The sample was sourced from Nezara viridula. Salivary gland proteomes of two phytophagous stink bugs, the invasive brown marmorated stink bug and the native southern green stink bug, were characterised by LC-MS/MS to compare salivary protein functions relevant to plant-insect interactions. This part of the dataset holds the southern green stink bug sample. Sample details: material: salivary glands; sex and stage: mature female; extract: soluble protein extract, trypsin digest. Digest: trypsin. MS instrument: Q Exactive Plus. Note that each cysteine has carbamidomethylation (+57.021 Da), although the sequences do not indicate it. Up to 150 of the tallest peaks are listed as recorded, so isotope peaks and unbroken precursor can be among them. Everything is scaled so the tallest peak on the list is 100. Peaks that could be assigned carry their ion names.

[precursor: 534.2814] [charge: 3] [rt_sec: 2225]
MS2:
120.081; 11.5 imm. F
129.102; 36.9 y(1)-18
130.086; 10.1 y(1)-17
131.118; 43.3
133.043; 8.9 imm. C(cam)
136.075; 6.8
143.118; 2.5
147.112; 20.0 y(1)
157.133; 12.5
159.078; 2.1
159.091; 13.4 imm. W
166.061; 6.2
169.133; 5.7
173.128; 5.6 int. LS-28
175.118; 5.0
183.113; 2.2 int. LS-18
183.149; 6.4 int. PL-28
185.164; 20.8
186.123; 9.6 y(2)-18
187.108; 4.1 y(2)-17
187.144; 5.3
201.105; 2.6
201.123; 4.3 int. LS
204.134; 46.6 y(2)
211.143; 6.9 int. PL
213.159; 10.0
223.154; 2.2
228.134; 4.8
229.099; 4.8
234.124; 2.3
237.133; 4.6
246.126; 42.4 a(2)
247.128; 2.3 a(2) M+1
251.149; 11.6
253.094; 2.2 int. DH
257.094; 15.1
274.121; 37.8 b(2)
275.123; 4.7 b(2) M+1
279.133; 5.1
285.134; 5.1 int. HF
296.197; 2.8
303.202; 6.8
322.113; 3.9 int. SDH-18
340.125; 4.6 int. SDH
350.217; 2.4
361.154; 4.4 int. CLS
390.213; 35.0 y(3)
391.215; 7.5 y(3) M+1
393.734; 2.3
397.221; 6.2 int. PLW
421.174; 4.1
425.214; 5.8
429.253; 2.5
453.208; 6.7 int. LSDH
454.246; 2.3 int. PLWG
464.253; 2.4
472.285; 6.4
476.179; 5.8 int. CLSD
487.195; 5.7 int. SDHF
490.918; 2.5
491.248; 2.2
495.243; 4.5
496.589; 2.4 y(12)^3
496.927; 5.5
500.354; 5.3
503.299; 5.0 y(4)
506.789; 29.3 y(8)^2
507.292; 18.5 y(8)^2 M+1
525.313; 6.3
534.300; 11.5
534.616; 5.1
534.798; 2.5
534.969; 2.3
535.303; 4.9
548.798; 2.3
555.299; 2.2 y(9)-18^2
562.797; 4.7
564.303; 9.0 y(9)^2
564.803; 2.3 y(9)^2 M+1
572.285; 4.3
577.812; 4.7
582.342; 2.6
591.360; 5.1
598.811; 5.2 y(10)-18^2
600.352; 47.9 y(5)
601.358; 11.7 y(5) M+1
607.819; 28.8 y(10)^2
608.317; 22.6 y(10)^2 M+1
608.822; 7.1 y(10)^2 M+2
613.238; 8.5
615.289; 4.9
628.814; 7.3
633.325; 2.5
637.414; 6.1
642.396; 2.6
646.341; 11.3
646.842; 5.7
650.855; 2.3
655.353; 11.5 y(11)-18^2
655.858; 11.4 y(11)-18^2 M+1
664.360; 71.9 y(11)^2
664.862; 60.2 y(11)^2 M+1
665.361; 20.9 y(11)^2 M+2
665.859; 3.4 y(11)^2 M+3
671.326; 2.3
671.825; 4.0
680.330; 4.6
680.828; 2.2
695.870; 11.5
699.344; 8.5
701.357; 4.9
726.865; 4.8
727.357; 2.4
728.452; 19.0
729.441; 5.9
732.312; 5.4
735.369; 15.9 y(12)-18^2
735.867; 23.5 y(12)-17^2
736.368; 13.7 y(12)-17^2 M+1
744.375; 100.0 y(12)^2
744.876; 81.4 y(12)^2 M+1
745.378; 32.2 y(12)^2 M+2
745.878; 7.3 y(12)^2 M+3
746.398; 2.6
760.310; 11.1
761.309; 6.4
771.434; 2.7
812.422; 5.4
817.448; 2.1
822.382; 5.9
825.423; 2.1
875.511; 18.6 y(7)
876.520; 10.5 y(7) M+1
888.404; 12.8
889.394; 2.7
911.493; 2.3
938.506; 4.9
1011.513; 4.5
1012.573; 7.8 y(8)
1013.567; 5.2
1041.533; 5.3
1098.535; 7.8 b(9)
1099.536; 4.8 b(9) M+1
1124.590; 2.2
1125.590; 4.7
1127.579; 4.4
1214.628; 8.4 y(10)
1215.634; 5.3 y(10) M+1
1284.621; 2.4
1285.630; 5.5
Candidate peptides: {"ICLSDHFKPLWGK": 0.99}
Theoretical neutral mass: 1599.8232 Da
Error: -0.5 ppm
From protein: Ubiquitin-fold modifier-conjugating enzyme 1 (NEZAVI_LOCUS548, A0A9P0GV68)
Protein positions: 114-126
Protein's organism: Nezara viridula
Order not fixed by the main ion series: F7-K8